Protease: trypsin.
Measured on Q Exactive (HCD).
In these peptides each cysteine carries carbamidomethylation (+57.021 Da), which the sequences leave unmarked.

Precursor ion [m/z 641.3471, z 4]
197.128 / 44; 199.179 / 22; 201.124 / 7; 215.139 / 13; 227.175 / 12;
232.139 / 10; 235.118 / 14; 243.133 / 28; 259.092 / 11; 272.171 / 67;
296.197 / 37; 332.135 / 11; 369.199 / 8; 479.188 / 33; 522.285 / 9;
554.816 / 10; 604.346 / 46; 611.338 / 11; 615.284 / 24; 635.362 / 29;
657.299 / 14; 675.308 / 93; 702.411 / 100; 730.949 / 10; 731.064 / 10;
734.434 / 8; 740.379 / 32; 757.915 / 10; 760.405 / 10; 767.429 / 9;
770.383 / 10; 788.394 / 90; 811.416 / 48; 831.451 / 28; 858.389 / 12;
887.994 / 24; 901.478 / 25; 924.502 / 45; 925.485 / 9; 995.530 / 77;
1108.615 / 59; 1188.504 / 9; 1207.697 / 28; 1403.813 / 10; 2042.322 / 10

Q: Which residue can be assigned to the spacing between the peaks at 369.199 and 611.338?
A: Gap 242.139: lysine (K) with a diglycine remnant of ubiquitin, residue mass 242.138.

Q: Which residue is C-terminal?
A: Residue: arginine (R).

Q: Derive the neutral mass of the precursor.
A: Taking the proton mass 1.00728 off the m/z and then multiplying by 4 gives 2561.359 Da.

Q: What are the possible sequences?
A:
#1 HPDEPVLLEEPVVLALAEK(gg)HGR [very strong, 99%]

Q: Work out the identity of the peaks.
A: 702.411 [y12^2+], 675.308 [b6], 788.394 [b7], 995.530 [y8], 1108.615 [y9], 811.416 [y6], 604.346 [y10^2+], 924.502 [y7], 197.128 [internal PV], 296.197 [internal PVV], 479.188 [b4], 740.379 [y5], 831.451 [y14^2+], 243.133 [internal LE], 1207.697 [y10], 901.478 [b8], 887.994 [y15^2+], 199.179 [internal LL-CO], 657.299 [b6-H2O], 235.118 [b2], 215.139 [internal LE-CO], 227.175 [internal LL], 332.135 [b3-H2O], 259.092 [internal EE], 611.338 [y4], 232.139 [y2], 554.816 [y9^2+], 770.383 [b7-H2O], 1403.813 [y12], 757.915 [y13-H2O^2+], 369.199 [y3]